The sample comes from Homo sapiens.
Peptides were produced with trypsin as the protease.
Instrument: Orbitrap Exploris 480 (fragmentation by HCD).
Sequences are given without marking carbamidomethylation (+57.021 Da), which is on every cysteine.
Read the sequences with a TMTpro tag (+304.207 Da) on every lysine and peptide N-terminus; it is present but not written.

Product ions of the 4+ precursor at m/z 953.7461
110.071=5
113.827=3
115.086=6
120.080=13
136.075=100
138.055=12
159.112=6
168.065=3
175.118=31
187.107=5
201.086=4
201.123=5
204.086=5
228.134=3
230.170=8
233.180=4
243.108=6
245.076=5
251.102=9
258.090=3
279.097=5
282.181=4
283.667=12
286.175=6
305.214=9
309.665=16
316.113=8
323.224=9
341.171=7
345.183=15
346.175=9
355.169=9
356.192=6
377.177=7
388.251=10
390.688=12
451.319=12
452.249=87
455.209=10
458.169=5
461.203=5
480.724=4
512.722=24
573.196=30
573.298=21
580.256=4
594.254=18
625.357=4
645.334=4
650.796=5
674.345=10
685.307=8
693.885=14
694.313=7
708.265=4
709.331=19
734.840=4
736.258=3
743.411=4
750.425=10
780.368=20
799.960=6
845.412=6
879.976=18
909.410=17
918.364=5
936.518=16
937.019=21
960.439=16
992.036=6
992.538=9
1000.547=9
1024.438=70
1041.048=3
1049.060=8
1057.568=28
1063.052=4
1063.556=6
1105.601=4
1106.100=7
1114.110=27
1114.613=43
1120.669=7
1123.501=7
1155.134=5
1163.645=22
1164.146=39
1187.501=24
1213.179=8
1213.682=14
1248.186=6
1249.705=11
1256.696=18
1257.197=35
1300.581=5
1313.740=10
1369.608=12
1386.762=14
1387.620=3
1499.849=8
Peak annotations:
110.071  immonium H
136.075  immonium Y
159.112  internal SV-CO
175.118  y1
187.107  internal SV
201.086  internal AE
201.123  internal LS
228.134  internal LN
243.108  internal NQ
245.076  internal ED
251.102  internal DY-CO
258.090  internal PC
279.097  internal DY
286.175  internal SVV
305.214  whole tag
316.113  internal AED
356.192  internal LNQ
377.177  y3
452.249  b1
458.169  internal PCAE
573.196  internal PCAED
573.298  y5
625.357  y8++
645.334  b3-CH4SO
674.345  y6
693.885  y9++
709.331  b3
736.258  internal PCAEDY
750.425  y10++
780.368  b4
799.960  y11++
845.412  b5-CH4SO
879.976  y12++
909.410  b5
936.518  y13++
937.019  y13++ 13C
960.439  b6-CH4SO
992.036  y14-NH3++
992.538  y14-NH3++ 13C
1000.547  y14++
1024.438  b6
1049.060  y15-NH3++
1057.568  y15++
1105.601  y16-NH3++
1106.100  y16-NH3++ 13C
1114.110  y16++
1114.613  y16++ 13C
1123.501  b7-CH4SO
1155.134  y17-NH3++
1163.645  y17++
1164.146  y17++ 13C
1187.501  b7
1213.179  y18++
1213.682  y18++ 13C
1248.186  y19-NH3++
1249.705  y8
1256.696  y19++
1257.197  y19++ 13C
1300.581  b8
1369.608  b9-H2O
1386.762  y9
1387.620  b9
1499.849  y10
Best match: M[+15.9949]PCAEDYLSVVLNQLCVLHE[+14.0157]KTPVSDR
Reliability: 90%
Modified residues: oxidation on M1 and methylation on E20 | Formula: C153[13C]14H273N39[15N]4O51S3 | Calculated monoisotopic mass: 3810.9604 Da | Precursor error: -1.3 ppm | Share of listed intensity explained: 77% | Bond coverage: 22 of 26 | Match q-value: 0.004 | Source protein: Albumin (ALB, P02768) | Organism: Homo sapiens | Observed mass: 3810.955 Da